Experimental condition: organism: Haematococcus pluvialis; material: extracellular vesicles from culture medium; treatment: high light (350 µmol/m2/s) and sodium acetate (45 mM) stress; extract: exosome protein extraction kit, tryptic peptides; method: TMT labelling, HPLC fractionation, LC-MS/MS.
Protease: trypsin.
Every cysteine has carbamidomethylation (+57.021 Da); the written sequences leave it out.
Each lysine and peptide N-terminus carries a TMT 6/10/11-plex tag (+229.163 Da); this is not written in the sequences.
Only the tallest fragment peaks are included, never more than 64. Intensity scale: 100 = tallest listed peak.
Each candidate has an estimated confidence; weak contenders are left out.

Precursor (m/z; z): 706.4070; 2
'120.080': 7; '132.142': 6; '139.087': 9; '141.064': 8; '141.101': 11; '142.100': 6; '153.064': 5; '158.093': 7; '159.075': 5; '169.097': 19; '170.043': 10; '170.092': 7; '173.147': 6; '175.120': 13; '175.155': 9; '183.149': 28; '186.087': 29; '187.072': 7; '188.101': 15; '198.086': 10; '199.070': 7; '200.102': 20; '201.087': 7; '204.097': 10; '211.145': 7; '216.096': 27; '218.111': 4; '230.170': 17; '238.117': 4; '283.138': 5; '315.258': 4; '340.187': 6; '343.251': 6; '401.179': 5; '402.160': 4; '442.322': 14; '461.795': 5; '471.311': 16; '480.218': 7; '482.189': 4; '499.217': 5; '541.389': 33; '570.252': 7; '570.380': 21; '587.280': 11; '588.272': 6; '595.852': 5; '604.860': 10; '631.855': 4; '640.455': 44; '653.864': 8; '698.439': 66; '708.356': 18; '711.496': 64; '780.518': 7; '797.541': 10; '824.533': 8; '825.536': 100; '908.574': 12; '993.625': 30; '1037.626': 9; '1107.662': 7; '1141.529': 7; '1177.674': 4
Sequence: IVVVANPANTNA, near certain, 99%
Modified residues: only the fixed ones
Matched intensity: 46%
Bond coverage: 9 of 11
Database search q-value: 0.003
Cleavage: one end was not made by the enzyme
Order not shown by the fragments: P7-A8, N11-A12
Ion assignments: 825.536 [b6], 711.496 [b5], 640.455 [b4], 541.389 [b3], 993.625 [b8], 186.087 [y2-H2O], 230.170 [cleaved tag], 442.322 [b2], 587.280 [y6], 204.097 [y2], 797.541 [a6], 1107.662 [b9], 187.072 [y2-NH3], 570.252 [y6-NH3], 343.251 [b1], 283.138 [int(ANP)], 401.179 [y4-H2O], 402.160 [y4-NH3], 315.258 [a1]